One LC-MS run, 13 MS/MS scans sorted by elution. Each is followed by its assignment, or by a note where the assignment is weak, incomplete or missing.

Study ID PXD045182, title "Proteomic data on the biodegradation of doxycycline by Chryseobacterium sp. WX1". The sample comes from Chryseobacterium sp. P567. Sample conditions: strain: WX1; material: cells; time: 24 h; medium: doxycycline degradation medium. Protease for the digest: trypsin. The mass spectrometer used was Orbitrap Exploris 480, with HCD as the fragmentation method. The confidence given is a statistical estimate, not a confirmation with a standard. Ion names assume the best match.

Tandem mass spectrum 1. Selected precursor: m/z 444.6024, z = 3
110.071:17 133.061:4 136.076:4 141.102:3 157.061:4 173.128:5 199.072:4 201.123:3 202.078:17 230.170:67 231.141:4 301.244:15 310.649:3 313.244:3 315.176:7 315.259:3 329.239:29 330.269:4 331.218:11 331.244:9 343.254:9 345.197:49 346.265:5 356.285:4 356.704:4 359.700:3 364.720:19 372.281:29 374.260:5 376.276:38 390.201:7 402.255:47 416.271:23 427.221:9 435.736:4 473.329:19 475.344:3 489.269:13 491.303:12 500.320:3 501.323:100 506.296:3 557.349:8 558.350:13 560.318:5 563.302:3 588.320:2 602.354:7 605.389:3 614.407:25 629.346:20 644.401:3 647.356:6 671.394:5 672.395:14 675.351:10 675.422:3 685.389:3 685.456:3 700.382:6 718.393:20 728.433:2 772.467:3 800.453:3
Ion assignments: y1 +K(+229.16) = 376.276; y2 +D = 491.303; y3 +S(-18.01) = 560.318; y4 +S = 647.356; y5 +A = 718.393; y5(2+) = 359.700; b1 +(+229.16)-T = 331.218; b2 +A = 402.255; b3 +V = 501.323; b4 +I = 614.407; y4-18 = 629.346; y4-18(2+) = 315.176; y5-18 = 700.382; a2 = 374.260; a3 = 473.329; internal SS(-18.01) = 157.061; cleaved tag = 230.170
Peptide call: (+229.16)-TAVIASS(-18.01)DK(+229.16) - moderate, 80% or (+229.16)-TAVIAS(-18.01)SDK(+229.16) - very low, 10%
Localization is not certain.
Measured neutral mass: 1330.785 Da

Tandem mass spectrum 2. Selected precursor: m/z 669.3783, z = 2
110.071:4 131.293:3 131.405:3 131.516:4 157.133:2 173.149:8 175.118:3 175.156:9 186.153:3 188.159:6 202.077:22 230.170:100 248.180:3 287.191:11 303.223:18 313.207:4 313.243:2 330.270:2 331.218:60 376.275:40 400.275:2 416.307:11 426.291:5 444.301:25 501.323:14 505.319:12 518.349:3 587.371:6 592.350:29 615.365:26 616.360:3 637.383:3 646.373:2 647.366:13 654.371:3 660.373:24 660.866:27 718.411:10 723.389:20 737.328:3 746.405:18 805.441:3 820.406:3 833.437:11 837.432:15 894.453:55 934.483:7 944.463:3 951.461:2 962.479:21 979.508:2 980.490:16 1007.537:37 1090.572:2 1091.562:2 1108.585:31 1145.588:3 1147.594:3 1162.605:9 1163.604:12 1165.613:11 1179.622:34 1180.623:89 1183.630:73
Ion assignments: y1 +K(+229.16) = 376.275; y2 +E = 505.319; y3 +S = 592.350; y4 +M = 723.389; y5 +N = 837.432; y6 +G = 894.453; y7 +I = 1007.537; b1 +(+229.16)-T = 331.218; b2 +I = 444.301; b3 +G = 501.323; b4 +N = 615.365; b5 +M = 746.405; b6 +S = 833.437; b7 +E = 962.479; y5-17 = 820.406; b2-18 = 426.291; b7-18 = 944.463; a1 = 303.223; a2 = 416.307; a4 = 587.371; a5 = 718.411; a6 = 805.441; a7 = 934.483; precursor-18(2+) = 660.373; precursor-17(2+) = 660.866; cleaved tag = 230.170
Peptide call: (+229.16)-TIGNMSEK(+229.16) - very high, 99%
Elemental formula: C51[13C]8H102N12[15N]2O18S | Intensity explained: 60% | Cleavages seen: 7 of 7 | From protein: Metallophosphoesterase (EU348_14125, A0A411DPF9) | Measured neutral mass: 1336.742 Da

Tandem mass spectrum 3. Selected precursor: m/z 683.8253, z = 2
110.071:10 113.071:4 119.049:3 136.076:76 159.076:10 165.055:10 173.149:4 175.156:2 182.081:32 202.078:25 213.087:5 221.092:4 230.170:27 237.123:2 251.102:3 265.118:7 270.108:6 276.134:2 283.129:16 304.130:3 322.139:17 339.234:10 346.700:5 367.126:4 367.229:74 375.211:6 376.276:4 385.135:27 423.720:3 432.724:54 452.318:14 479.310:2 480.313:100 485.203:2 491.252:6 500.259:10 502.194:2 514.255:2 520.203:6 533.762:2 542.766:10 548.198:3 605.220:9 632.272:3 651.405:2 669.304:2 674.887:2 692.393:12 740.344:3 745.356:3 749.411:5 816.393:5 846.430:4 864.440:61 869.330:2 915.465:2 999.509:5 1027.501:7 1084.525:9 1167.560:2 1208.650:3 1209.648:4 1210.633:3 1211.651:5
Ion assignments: y1 +Y = 182.081; y2 +T = 283.129; b1 +(+229.16)-H = 367.229; b2 +I = 480.313; b4 +PD = 692.393; b5 +G = 749.411; b5(2+) = 375.211; b6 +D = 864.440; b6(2+) = 432.724; b7 +Y = 1027.501; b7(2+) = 514.255; b8 +G = 1084.525; b8(2+) = 542.766; y2-18 = 265.118; y3-18 = 322.139; y4-18 = 485.203; y8-18 = 869.330; b6-18 = 846.430; b6-18(2+) = 423.720; b8-18(2+) = 533.762; b9-18 = 1167.560; a1 = 339.234; a2 = 452.318; a7 = 999.509; internal GT = 159.076; internal PD = 213.087; internal YG = 221.092; internal PDG = 270.108; internal PDGD = 385.135; internal PDGDY = 548.198; internal PDGDYG = 605.220; imm(H) = 110.071; imm(Y) = 136.076; cleaved tag = 230.170
Peptide call: (+229.16)-HIPDGDYGTY - very high, 99%
Elemental formula: C59[13C]4H88N13[15N]O20 | Intensity explained: 82% | Cleavages seen: 8 of 9 | From protein: Glucose-1-phosphate adenylyltransferase (EU348_07535, A0A411DL60) | Measured neutral mass: 1365.636 Da

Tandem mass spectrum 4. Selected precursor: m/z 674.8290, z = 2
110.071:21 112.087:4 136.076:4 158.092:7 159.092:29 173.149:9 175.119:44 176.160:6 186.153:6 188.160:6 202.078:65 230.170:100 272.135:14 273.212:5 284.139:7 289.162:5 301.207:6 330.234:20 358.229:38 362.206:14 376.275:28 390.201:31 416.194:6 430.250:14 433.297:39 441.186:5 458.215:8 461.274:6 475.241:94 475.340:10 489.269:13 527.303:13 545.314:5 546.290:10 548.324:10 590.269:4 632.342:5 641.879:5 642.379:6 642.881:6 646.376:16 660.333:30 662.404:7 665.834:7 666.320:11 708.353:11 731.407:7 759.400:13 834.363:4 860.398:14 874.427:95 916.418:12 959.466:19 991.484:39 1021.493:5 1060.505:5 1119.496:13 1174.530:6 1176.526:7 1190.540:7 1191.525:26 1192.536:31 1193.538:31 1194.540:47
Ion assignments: y1 +R = 175.119; y2 +N = 289.162; y3 +W = 475.241; y4 +D = 590.269; y7 +GNV = 860.398; y8 +V = 959.466; b1 +(+229.16)-C(+57.02) = 390.201; b2 +V = 489.269; b3 +G = 546.290; b4 +N = 660.333; b5 +V = 759.400; b6 +D = 874.427; b7 +W = 1060.505; y1-17 = 158.092; y2-17 = 272.135; y3-17 = 458.215; a1 = 362.206; a2 = 461.274; a4 = 632.342; a5 = 731.407; precursor-18(2+) = 665.834; precursor-17(2+) = 666.320; imm(R-17) = 112.087; imm(W) = 159.092; cleaved tag = 230.170
Peptide call: (+229.16)-C(+57.02)VGNVDWNR - high, 90%
Elemental formula: C54[13C]4H90N17[15N]O17S | Intensity explained: 50% | Cleavages seen: 8 of 8 | Measured neutral mass: 1347.643 Da

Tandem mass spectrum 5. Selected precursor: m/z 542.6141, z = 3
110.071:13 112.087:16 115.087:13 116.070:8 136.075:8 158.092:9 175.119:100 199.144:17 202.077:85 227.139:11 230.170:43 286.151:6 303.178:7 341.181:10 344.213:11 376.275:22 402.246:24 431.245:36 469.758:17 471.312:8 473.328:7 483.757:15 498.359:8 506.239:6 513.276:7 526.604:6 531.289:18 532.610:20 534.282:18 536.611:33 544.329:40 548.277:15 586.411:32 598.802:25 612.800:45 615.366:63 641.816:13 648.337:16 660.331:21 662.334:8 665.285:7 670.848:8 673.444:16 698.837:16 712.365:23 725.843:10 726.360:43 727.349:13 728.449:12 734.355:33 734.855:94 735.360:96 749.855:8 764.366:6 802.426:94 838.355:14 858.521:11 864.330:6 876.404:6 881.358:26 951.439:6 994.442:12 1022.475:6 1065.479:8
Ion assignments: y1 +R = 175.119; y2 +Q = 303.178; y3 +V = 402.246; y4 +E = 531.289; y5 +E = 660.331; y8(2+) +LSE(+21.98) = 506.239; y11(2+) +SLA = 641.816; b1 +(+229.16)-N = 344.213; b2 +S = 431.245; b3 +L = 544.329; b4 +A = 615.366; b5 +L = 728.449; y1-17 = 158.092; y2-17 = 286.151; y4-18 = 513.276; y7-17 = 881.358; y8-17 = 994.442; y9-17 = 1065.479; precursor-18(3+) = 536.611; imm(R-17) = 112.087; cleaved tag = 230.170
Peptide call: (+229.16)-NSLALSEEEVQR with a sodium ion in place of a proton (+21.982 Da); the site is not settled - low, 45% or (+229.16)-NSIALSEEEVQR with a sodium ion in place of a proton (+21.982 Da) (unlocalised) - low, 45%
Leucine and isoleucine cannot be told apart here.
Measured neutral mass: 1624.820 Da

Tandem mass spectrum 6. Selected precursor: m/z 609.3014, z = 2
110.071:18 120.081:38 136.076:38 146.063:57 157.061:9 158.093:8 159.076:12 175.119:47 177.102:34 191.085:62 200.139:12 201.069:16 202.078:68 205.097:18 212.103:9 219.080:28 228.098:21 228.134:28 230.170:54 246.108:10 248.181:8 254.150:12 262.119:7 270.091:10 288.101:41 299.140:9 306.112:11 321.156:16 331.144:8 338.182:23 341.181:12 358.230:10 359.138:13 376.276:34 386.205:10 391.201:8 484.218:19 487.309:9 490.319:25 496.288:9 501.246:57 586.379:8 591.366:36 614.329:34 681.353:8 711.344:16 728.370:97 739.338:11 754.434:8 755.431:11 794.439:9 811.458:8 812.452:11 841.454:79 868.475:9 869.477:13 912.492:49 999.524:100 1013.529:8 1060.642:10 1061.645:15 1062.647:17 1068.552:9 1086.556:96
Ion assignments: y1 +R = 175.119; y2 +Y = 338.182; y3 +Y = 501.246; y4 +I = 614.329; y5 +N = 728.370; y6 +L = 841.454; y7 +A = 912.492; y8 +S = 999.524; y9 +S = 1086.556; b2 +MS = 219.080; b3 +S = 306.112; y1-17 = 158.093; y2-17 = 321.156; y3-17 = 484.218; y5-17 = 711.344; y9-18 = 1068.552; b2-18 = 201.069; b3-18 = 288.101; b4-18 = 359.138; a2 = 191.085; internal SA = 159.076; internal LN-28 = 200.139; internal SSA-18 = 228.098; internal LN = 228.134; internal SSA = 246.108; internal SALN = 386.205; imm(Y) = 136.076
Peptide call: MSSALNIYYR - very high, 99%
Elemental formula: C54H84N14O16S | Intensity explained: 60% | Cleavages seen: 9 of 9 | Measured neutral mass: 1216.588 Da

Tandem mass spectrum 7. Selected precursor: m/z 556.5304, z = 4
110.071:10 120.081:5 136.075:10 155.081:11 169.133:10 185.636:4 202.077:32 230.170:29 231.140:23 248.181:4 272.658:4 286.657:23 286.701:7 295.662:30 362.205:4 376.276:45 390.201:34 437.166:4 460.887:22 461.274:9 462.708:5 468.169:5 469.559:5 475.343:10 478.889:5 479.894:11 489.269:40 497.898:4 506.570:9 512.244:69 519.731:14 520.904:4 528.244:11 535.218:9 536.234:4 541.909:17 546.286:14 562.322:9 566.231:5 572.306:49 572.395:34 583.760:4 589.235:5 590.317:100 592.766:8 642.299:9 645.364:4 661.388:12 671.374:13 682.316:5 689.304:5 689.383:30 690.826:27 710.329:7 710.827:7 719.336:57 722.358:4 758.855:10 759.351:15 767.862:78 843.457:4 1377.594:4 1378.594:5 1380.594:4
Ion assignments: y1 +K(+229.16) = 376.276; y2 +V = 475.343; y3 +P = 572.395; y3(2+) = 286.701; y8(2+) = 592.766; y9(2+) +V = 642.299; y10(2+) +P = 690.826; y11(2+) +G = 719.336; y12(2+) +P = 767.862; b1 +(+229.16)-C(+57.02) = 390.201; b2 +V = 489.269; b3 +T = 590.317; b4 +V = 689.383; b6 +PG = 843.457; y8-18(2+) = 583.760; y10-17(2+) = 682.316; y11-18(2+) = 710.329; y11-17(2+) = 710.827; y12-18(2+) = 758.855; y12-17(2+) = 759.351; b3-18 = 572.306; b4-18 = 671.374; a1 = 362.205; a2 = 461.274; a3 = 562.322; a4 = 661.388; internal PG = 155.081; cleaved tag = 230.170
Peptide call: (+229.16)-C(+57.02)VTVPGPVENNGC(+57.02)PVK(+229.16) with a calcium ion in place of two protons (+37.947 Da); the site is not settled - high, 90%
From protein: OmpA family protein (EG352_11275, A0A3G5Z034) | Measured neutral mass: 2222.092 Da

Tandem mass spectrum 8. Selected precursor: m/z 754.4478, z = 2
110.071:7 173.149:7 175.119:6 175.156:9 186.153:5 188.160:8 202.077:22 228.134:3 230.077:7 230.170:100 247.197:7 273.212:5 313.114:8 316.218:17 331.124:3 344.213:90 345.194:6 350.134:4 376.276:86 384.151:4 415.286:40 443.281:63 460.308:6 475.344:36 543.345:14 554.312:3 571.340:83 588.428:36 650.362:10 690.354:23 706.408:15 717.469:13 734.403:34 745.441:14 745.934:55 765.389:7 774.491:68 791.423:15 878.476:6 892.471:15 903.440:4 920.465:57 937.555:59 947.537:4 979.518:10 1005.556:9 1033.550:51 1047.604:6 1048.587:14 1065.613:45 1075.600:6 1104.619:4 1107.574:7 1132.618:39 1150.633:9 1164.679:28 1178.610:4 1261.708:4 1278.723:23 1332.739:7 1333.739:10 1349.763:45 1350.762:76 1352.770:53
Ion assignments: y1 +K(+229.16) = 376.276; y2 +V = 475.344; y3 +L = 588.428; y4 +E = 717.469; y5 +G = 774.491; y6 +Y = 937.555; y7 +Q = 1065.613; y8 +V = 1164.679; b1 +(+229.16)-N = 344.213; b2 +V = 443.281; b3 +Q = 571.340; b4 +Y = 734.403; b5 +G = 791.423; b6 +E = 920.465; b7 +L = 1033.550; b8 +V = 1132.618; y7-18 = 1047.604; y7-17 = 1048.587; b3-17 = 554.312; b6-17 = 903.440; a1 = 316.218; a2 = 415.286; a3 = 543.345; a4 = 706.408; a6 = 892.471; a7 = 1005.556; a8 = 1104.619; precursor-18(2+) = 745.441; precursor-17(2+) = 745.934; internal VQ = 228.134; internal YGE = 350.134; cleaved tag = 230.170
Peptide call: (+229.16)-NVQYGELVK(+229.16) - very high, 99%
Elemental formula: C63[13C]8H116N14[15N]2O19 | Intensity explained: 73% | Cleavages seen: 8 of 8 | Measured neutral mass: 1506.881 Da

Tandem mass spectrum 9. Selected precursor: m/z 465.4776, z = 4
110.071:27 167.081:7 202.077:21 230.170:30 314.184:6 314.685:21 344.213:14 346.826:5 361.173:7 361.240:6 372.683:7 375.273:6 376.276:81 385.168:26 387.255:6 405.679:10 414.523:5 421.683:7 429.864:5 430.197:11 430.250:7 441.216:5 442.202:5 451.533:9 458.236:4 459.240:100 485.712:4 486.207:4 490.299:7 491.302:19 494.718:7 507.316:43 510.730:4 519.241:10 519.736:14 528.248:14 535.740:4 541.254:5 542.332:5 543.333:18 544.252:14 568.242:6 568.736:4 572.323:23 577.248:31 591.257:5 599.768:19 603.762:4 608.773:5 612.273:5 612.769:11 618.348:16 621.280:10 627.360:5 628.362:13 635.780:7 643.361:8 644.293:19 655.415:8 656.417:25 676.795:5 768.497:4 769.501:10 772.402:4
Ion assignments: y1 +K(+229.16) = 376.276; y2 +M = 507.316; y5(2+) +D(+37.95)AQ = 430.197; y6(2+) +E = 494.718; y7(2+) +V = 544.252; y8(2+) +E = 608.773; y9(2+) +A = 644.293; b1 +(+229.16)-N = 344.213; b2 +D = 459.240; b3 +L = 572.323; b4 +A = 643.361; b5 +E = 772.402; y3-17 = 618.348; y5-17(2+) = 421.683; y6-18(2+) = 485.712; y6-17(2+) = 486.207; y7-17(2+) = 535.740; y8-18(2+) = 599.768; y9-17(2+) = 635.780; cleaved tag = 230.170
Peptide call: (+229.16)-NDLAEVEDAQMK(+229.16) + a calcium ion in place of two protons (+37.947 Da) (site open) - high, 90%
From protein: GatB/YqeY domain-containing protein (EU348_19545, A0A411DSA0) | Measured neutral mass: 1857.881 Da

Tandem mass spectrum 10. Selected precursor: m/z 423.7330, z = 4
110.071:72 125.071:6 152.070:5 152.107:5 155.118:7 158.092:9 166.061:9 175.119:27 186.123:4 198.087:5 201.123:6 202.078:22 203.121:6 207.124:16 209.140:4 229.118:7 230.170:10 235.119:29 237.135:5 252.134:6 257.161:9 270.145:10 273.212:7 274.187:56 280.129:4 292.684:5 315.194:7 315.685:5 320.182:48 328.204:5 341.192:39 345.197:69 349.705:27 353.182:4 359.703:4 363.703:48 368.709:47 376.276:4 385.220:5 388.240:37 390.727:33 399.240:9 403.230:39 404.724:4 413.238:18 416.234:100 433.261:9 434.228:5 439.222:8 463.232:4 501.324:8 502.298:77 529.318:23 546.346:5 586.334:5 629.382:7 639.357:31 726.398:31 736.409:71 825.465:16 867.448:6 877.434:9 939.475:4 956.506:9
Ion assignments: y1 +R = 175.119; y2 +V = 274.187; y3 +E = 403.230; y4 +V = 502.298; y5 +H = 639.357; y5(2+) = 320.182; y6 +P = 736.409; y6(2+) = 368.709; y7 +M = 867.448; y7(2+) = 434.228; b1 +(+229.16)-D = 345.197; b2 +A = 416.234; b3 +L = 529.318; b5 +T(-18.01)N = 726.398; b6 +V = 825.465; b7 +M = 956.506; y1-17 = 158.092; y2-17 = 257.161; y3-18 = 385.220; y6-18(2+) = 359.703; b7-17 = 939.475; a2 = 388.240; a3 = 501.324; internal T(-18.01)N = 198.087; internal VE-28 = 201.123; internal PH-28 = 207.124; internal HV-28 = 209.140; internal VE = 229.118; internal PH = 235.119; internal HV = 237.135; internal PHVE = 463.232; imm(H) = 110.071; cleaved tag = 230.170
Peptide call: (+229.16)-DALT(-18.01)NVMPHVEVR - high, 85%
Elemental formula: C71[13C]4H123N20[15N]O21S | Intensity explained: 72% | Cleavages seen: 11 of 12 | Measured neutral mass: 1690.903 Da

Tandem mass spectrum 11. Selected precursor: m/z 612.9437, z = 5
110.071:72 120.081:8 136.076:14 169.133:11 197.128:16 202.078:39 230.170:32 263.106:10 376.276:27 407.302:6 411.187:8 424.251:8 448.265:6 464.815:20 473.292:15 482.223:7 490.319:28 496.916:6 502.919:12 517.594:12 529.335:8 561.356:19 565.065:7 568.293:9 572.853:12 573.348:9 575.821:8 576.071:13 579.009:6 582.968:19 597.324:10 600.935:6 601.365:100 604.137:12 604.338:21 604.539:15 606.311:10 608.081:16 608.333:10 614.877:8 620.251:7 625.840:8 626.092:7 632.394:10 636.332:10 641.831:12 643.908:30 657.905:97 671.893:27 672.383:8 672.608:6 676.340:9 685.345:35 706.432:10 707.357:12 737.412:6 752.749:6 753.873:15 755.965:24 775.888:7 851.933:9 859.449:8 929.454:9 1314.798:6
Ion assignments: y1 +K(+229.16) = 376.276; y2 +N = 490.319; y3 +A = 561.356; y4 +A = 632.394; y11(2+) = 707.357; y12(2+) +H = 775.888; y12(3+) = 517.594; y14(3+) +PV = 582.968; b3(2+) +(+229.16)-K(+229.16)LI = 407.302; b4(2+) +D = 464.815; b5(2+) +E = 529.335; b6(2+) +S = 572.853; b7(2+) +G = 601.365; b8 +L = 1314.798; b8(2+) = 657.905; b9(2+) +P = 706.432; b10(2+) +V = 755.965; b12(3+) +HS = 579.009; y2-17 = 473.292; internal PV-28 = 169.133; internal PV = 197.128; imm(H) = 110.071; cleaved tag = 230.170
Peptide call: (+229.16)-K(+229.16)LIDESGLPVHSAITLEEAANK(+229.16) and a calcium ion in place of two protons (+37.947 Da), position not fixed by the fragments - high, 90%
Measured neutral mass: 3059.682 Da

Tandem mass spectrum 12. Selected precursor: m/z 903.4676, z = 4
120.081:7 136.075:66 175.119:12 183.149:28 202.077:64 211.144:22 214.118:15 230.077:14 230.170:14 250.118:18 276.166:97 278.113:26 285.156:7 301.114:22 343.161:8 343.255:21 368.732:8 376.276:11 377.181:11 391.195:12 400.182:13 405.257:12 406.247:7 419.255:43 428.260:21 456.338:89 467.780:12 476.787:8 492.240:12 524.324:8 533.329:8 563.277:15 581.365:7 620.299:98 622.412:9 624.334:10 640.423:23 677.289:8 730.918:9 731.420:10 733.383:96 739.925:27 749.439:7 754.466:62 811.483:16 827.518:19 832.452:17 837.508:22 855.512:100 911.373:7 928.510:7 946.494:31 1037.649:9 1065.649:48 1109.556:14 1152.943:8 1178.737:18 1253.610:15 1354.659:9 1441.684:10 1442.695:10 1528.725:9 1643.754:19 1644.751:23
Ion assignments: y1 +R = 175.119; y2 +T = 276.166; y3 +D = 391.195; y4 +T = 492.240; y5 +A = 563.277; y6 +G = 620.299; y13 = 1354.659; y14 +S = 1441.684; y15 +S = 1528.725; y16 +N(+0.98) = 1643.754; b1 +(+229.16)-I = 343.255; b2 +L = 456.338; b4 +PS = 640.423; b5 +N = 754.466; b6 +T = 855.512; b8 +PI = 1065.649; b9 +L = 1178.737; b4-18 = 622.412; b6-18 = 837.508; a6 = 827.518; a8 = 1037.649; internal LP-28 = 183.149; internal LP = 211.144; internal VN = 214.118; internal NN(+0.98) = 230.077; internal NY-28 = 250.118; internal NY = 278.113; internal AVN = 285.156; internal NN(+0.98)A = 301.114; internal LNN(+0.98) = 343.161; internal VNY = 377.181; internal PSNT = 400.182; internal PILNN(+0.98)A = 624.334; imm(Y) = 136.075; cleaved tag = 230.170; y14 M+1 = 1442.695; y16 M+1 = 1644.751
Peptide call: (+229.16)-ILPSNTPILNN(+0.98)AVNYIN(+0.98)SSNGTYTVVGATDTR - low, 40% or (+229.16)-ILPSNTPILN(+0.98)NAVNYIN(+0.98)SSNGTYTVVGATDTR - very low, 30% or (+229.16)-ILPSNTPILNN(+0.98)AVN(+0.98)YINSSNGTYTVVGATDTR - very low, 10% or (+229.16)-ILPSNTPILN(+0.98)NAVN(+0.98)YINSSNGTYTVVGATDTR - very low, 5%
Localization is not certain.
From protein: OmpA family protein (CRDW_16980, A0ABN7CDB3) | Measured neutral mass: 3609.841 Da

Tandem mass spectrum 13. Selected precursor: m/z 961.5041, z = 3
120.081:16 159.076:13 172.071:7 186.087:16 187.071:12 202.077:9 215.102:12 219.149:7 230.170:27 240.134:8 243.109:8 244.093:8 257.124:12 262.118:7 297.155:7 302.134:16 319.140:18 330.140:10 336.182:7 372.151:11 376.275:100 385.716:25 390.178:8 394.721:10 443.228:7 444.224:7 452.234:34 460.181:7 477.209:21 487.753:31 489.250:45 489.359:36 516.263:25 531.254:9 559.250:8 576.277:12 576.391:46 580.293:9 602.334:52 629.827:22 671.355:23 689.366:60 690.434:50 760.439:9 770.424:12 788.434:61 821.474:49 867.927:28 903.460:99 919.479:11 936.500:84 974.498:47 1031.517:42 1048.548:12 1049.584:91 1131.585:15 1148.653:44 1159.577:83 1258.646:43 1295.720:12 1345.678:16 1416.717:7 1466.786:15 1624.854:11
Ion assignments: y1 +K(+229.16) = 376.275; y2 +I = 489.359; y3 +S = 576.391; y4 +N = 690.434; y5 +M = 821.474; y6 +D = 936.500; y7 +I = 1049.584; b3 +(+229.16)-SGD = 489.250; b4 +I = 602.334; b5 +S = 689.366; b6 +V = 788.434; b7 +D = 903.460; b8 +A = 974.498; b9 +G = 1031.517; b10 +Q = 1159.577; b11 +V = 1258.646; y6-17 = 919.479; y20-18(2+) = 1131.585; b5-18 = 671.355; b6-18 = 770.424; a6 = 760.439; internal DA-28 = 159.076; internal GQ = 186.087; internal DA = 187.071; internal VD = 215.102; internal DAG = 244.093; internal AGQ = 257.124; internal SVD = 302.134; internal DAGQ = 372.151; imm(F) = 120.081; cleaved tag = 230.170
Peptide call: (+229.16)-SGDISVDAGQVAAGN(+0.98)FIIDMNSIK(+229.16) via the M+1 peak - high, 90%
Elemental formula: C119[13C]8H207N29[15N]2O42S | Intensity explained: 72% | Cleavages seen: 16 of 23 | From protein: YceI family protein (EU348_01150, A0A411DHL6) | Measured neutral mass: 2881.490 Da (M+1 peak)